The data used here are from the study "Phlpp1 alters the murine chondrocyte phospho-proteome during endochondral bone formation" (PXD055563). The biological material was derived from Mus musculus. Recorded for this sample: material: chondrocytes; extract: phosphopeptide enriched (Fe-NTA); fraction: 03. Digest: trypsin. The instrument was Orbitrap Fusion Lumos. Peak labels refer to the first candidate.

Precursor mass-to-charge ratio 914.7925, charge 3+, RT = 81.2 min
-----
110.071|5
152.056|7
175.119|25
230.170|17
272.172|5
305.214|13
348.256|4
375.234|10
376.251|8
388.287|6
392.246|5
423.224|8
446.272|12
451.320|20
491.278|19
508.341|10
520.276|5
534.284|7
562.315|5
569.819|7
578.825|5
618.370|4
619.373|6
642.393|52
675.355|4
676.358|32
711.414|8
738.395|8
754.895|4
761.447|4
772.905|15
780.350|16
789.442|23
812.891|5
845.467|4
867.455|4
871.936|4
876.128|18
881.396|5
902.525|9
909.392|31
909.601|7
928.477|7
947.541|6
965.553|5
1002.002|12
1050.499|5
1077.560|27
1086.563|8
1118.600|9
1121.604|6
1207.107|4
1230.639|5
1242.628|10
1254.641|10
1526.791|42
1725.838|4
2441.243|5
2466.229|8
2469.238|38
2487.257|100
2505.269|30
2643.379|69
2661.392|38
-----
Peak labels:
175.119  y1
305.214  tag ion
348.256  a1
375.234  y3
376.251  b1
491.278  b2
562.315  b3
676.358  b4
761.447  a5
789.442  b5
902.525  b6
1002.002  b17-H2O(2+)
1118.600  b8
What it could be:
  [TMTpro]-ADANLLTDTGTESSPRSPVC[Trioxidation]SLR (outside chance)